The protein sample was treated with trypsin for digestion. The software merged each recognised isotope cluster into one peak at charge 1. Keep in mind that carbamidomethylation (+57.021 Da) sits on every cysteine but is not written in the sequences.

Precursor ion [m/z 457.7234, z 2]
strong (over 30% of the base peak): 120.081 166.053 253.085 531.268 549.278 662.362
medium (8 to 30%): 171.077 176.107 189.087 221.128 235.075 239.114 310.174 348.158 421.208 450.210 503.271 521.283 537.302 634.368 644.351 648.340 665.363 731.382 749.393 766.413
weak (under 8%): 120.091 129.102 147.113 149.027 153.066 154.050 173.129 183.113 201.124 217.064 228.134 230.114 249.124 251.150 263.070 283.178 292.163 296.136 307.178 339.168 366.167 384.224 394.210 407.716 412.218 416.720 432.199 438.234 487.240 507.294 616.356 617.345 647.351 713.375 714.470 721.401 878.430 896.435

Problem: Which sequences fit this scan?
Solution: HTGPGVLSM[+15.9949]
Confidence: 0.99
Other contenders: none close

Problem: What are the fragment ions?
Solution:
- y2, 253.085
- y1, 166.053
- b6, 549.278
- b6-H2O, 531.268
- b7, 662.362
- y2-CH4SO, 189.087
- a6, 521.283
- b7-H2O, 644.351
- a7, 634.368
- b2, 239.114
- y2-H2O, 235.075
- b5, 450.210
- b8-H2O, 731.382
- b8, 749.393
- y3-H2O, 348.158
- y3, 366.167
- a8, 721.401
- int. LS, 201.124
- b5-H2O, 432.199
- b3, 296.136
- int. LS-CO, 173.129
- int. LS-H2O, 183.113

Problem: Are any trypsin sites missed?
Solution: There are none.

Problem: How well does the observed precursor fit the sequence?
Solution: The calculated m/z is 457.7237, so the error is -0.6 ppm.